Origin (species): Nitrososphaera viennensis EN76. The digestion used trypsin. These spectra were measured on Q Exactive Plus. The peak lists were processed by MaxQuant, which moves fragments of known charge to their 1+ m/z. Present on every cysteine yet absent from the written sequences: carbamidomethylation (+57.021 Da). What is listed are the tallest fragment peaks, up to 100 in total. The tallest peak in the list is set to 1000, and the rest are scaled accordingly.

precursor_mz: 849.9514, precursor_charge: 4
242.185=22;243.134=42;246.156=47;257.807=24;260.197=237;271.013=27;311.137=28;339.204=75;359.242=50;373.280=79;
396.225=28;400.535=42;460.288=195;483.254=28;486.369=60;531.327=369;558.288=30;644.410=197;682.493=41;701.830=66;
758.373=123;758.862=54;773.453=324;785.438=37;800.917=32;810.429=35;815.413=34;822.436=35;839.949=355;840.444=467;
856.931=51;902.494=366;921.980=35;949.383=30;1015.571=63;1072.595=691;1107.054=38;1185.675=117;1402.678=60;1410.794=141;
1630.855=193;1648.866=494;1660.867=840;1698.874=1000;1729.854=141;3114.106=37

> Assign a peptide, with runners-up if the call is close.
KVRDELSTADDGDIITLGSPQLGLEELATLAR, near certain

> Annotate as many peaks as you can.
{"internal EL": 243.134, "y2": 246.156, "internal PQL": 339.204, "y3": 359.242, "internal PQLG": 396.225, "y4": 460.288, "y5": 531.327, "b10²⁺": 558.288, "y6": 644.410, "b13²⁺": 701.830, "b14²⁺": 758.373, "y7": 773.453, "b16-NH3²⁺": 856.931, "y8": 902.494, "b17²⁺": 921.980, "y9": 1015.571, "y10": 1072.595, "y11": 1185.675, "y13": 1410.794, "b16": 1729.854}

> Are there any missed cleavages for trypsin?
Cleavage was missed after K1 and R3, for a total of 2.

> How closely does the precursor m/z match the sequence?
Error -0.6 ppm vs. calculated m/z 849.9519.